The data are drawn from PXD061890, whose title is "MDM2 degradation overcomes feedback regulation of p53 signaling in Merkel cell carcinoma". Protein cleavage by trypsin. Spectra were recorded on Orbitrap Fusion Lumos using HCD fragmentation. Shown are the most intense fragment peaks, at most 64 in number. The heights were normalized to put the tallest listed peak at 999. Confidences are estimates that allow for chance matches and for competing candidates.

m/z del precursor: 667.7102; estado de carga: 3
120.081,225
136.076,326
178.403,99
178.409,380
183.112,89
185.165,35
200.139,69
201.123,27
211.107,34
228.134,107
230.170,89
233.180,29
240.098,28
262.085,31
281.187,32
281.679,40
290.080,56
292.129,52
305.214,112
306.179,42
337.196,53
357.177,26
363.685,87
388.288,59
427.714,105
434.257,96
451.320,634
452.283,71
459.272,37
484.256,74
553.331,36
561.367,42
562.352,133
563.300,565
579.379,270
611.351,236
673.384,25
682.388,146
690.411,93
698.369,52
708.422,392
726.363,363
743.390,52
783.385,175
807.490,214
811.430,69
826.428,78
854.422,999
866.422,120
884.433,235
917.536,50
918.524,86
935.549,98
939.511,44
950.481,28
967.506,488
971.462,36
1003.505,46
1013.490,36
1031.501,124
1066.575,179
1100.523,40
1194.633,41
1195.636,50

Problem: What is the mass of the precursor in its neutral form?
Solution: Result 2000.109 Da; calc: (m/z − 1.00728) × 3.

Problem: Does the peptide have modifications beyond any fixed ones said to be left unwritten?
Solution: Yes, record a TMTpro tag on the N-terminus and a TMTpro tag on K11.

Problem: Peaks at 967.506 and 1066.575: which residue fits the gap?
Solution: Gap: 99.069 | Match: valine (V) | Residue mass: 99.068

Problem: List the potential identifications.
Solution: {"(tmtpro)-EEYQLVQVEQK(tmtpro)": 0.99}

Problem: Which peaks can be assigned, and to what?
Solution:
451.320 y1 +K(tmtpro)
579.379 y2 +Q
708.422 y3 +E
807.490 y4 +V
935.549 y5 +Q
434.257 b1 +(tmtpro)-E
563.300 b2 +E
726.363 b3 +Y
854.422 b4 +Q
967.506 b5 +L
1066.575 b6 +V
1194.633 b7 +Q
561.367 y2-H2O
562.352 y2-NH3
281.679 y2-NH3^2
690.411 y3-H2O
917.536 y5-H2O
918.524 y5-NH3
459.272 y5-H2O^2
950.481 b5-NH3
698.369 a3
826.428 a4
939.511 a5
200.139 internal-VQ-CO
228.134 internal-VQ
292.129 internal-YQ
357.177 internal-QVE
136.076 Imm-Y
305.214 intact tag
1195.636 b7+i